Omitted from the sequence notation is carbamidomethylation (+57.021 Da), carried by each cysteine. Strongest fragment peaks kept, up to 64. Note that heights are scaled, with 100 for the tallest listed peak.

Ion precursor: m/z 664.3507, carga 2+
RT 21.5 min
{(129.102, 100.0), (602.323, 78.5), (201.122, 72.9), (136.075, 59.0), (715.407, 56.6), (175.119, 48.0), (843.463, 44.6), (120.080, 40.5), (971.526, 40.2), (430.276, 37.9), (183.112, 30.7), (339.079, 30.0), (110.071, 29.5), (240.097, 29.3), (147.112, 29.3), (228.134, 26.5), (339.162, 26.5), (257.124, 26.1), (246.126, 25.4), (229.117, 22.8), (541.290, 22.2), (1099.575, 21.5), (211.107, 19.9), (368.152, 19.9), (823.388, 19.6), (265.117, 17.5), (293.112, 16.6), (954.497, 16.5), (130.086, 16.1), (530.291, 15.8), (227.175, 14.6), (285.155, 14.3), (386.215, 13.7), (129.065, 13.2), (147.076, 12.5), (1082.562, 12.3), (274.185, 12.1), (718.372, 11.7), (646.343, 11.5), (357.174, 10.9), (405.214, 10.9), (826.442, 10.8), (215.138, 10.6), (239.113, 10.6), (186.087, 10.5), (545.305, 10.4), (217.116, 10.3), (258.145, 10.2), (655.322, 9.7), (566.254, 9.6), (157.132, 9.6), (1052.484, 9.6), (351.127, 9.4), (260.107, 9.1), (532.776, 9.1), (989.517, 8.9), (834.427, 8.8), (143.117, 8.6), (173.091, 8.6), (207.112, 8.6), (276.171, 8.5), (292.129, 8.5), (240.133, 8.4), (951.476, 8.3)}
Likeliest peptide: EVQQQLGDGVVR
Conf.: 99%
Alternative assignments: none
PTMs: none
Elemental formula: C55H94N18O20
Monoisotopic mass: 1326.6892 Da
Cleavages seen: 9 of 11
Neutral mass: 1326.687 Da
Stretches of unproven order: E1-V2, G9-V10
Ions assigned: 175.119 [y1], 201.122 [a2], 211.107 [b2-H2O], 228.134 [int. VQ], 229.117 [b2], 257.124 [int. QQ], 274.185 [y2], 339.162 [b3-H2O], 357.174 [b3], 430.276 [y4], 541.290 [y10-H2O(2+)], 545.305 [y5], 602.323 [y6], 715.407 [y7], 826.442 [y8-NH3], 843.463 [y8], 954.497 [y9-NH3], 971.526 [y9], 1082.562 [y10-NH3], 1099.575 [y10]

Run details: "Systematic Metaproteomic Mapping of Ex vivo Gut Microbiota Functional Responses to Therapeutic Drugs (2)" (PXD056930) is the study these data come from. Experimental condition: organism: human gut metagenome; material: feces (ex vivo cultured gut microbiota). Peptides were generated by digestion with trypsin. MS/MS on Orbitrap Exploris 480, fragmentation by HCD.